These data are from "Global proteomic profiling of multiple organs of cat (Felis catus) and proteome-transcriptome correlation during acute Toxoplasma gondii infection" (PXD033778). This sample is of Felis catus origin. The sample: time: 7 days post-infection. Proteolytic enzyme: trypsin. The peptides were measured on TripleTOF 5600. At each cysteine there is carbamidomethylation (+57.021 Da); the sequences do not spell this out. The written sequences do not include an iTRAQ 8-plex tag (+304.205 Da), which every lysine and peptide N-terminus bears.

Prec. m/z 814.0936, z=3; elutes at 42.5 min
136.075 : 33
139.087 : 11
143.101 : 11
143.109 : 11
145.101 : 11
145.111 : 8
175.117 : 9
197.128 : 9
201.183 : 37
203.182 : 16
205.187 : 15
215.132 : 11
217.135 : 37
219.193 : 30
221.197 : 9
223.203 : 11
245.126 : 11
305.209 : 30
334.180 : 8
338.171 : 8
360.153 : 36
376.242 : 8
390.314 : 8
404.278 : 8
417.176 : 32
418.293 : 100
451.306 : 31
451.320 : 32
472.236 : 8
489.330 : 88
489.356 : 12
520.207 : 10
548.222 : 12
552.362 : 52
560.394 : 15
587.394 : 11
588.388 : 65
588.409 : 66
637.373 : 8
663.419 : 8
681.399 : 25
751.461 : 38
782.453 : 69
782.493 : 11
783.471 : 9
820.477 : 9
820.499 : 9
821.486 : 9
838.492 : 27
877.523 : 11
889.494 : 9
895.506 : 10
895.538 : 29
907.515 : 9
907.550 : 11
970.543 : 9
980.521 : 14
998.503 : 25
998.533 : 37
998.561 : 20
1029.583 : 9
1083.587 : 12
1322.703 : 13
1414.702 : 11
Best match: IAVYSCPFDGMITETK
Confidence in the match: 99%
Modified residues: only the fixed ones
Chemical formula: C95[13C]14H174N24[15N]2O32S2
Calculated monoisotopic mass: 2439.2639 Da
Mass error: -2.0 ppm
Share of listed intensity explained: 57%
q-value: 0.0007
Taxon: Felis catus
Order taken from the database: P7-D9
Peak identities: y(1) 451.320, y(2) 552.362, y(3) 681.399, y(4) 782.453, y(5) 895.538, y(7) 1083.587, b(1) 418.293, b(2) 489.330, b(3) 588.409, b(4) 751.461, b(5) 838.492, b(6) 998.533, b(10) 1414.702, y(5)-18 877.523, b(5)-18 820.477, b(6)-18 980.521, a(3) 560.394, int. PF 245.126, int. PFD 360.153, int. PFDG 417.176, immonium Y 136.075, intact tag 305.209, b(5)-18 isotope 821.486